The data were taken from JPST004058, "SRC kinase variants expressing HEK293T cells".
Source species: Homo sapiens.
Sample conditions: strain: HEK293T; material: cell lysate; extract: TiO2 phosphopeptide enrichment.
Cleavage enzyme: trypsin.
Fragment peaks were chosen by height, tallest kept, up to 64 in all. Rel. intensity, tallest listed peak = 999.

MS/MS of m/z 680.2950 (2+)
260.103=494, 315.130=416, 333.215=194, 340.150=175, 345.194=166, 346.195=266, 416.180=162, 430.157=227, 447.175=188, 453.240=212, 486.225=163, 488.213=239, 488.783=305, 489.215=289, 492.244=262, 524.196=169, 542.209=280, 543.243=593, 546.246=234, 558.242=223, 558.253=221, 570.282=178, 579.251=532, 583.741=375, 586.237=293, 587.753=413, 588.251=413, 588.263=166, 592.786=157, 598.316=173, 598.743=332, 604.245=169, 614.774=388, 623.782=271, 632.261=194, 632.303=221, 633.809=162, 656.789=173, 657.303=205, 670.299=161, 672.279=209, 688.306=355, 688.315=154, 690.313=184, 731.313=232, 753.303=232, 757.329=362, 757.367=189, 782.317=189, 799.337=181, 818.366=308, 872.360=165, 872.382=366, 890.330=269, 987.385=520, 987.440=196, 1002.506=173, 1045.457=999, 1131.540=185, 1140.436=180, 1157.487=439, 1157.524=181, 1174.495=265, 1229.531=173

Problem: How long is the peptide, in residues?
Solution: A total of 11 residues.

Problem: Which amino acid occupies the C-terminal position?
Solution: K, lysine.

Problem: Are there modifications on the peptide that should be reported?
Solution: Yes. The peptide carries the following: phosphorylation on Y9.

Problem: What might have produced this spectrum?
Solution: NAEDIEQLY(ph)GK (99%)

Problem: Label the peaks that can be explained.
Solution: 688.31 -> y5, 1045.46 -> y8, 1174.50 -> y9, 587.75 -> y9²⁺, 315.13 -> b3, 430.16 -> b4, 543.24 -> b5, 672.28 -> b6, 799.34 -> y6-H2O, 1157.49 -> y9-NH3, 782.32 -> b7-H2O, 588.25 -> y9²⁺ 13C

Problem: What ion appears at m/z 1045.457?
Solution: m/z 1045.457 is assigned as y8, that is, the last 8 residues (DIEQLYGK), charge 1+.

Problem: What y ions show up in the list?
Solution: y5, y8 and y9.